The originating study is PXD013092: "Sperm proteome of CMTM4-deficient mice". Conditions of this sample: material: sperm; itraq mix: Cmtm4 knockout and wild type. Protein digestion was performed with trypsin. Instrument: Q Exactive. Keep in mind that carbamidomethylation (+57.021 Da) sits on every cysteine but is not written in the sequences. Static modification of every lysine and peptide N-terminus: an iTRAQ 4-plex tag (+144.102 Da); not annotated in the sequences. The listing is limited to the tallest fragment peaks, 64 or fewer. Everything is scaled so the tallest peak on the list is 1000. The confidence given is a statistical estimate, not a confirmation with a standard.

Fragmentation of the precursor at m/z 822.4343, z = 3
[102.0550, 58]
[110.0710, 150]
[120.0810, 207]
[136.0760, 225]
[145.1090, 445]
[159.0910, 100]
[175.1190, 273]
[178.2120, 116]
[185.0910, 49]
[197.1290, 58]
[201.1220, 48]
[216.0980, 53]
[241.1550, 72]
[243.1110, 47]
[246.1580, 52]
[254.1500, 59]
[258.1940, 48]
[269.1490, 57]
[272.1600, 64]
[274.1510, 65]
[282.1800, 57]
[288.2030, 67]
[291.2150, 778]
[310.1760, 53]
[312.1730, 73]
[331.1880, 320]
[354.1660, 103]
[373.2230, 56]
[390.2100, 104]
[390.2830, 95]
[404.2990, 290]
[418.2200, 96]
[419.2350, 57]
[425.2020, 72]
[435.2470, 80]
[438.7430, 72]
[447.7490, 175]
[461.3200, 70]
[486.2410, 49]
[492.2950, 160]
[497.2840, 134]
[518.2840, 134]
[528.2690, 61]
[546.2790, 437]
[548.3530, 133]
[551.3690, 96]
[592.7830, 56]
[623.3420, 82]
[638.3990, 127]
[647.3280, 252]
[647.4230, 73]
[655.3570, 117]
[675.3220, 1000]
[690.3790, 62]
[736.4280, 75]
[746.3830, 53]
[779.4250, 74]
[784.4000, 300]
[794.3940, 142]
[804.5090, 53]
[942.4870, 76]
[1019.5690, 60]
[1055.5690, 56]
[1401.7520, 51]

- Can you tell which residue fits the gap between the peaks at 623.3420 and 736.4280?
  Measured gap 113.0860 versus residue mass 113.0841: a match to leucine or isoleucine (L/I).

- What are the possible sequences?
  1. NLHNITGVLM[Oxidation]TDSDFVSAVK (confidence 98%)

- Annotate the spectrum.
  immonium H: 110.0710
immonium F: 120.0810
whole tag: 145.1090
internal-ITG-H2O: 254.1500
internal-ITG: 272.1600
y1: 291.2150
b4^2+: 312.1730
y2: 390.2830
b6^2+: 419.2350
b7-H2O^2+: 438.7430
b7^2+: 447.7490
y3: 461.3200
b8^2+: 497.2840
y4: 548.3530
b4: 623.3420
y5: 647.4230
b5: 736.4280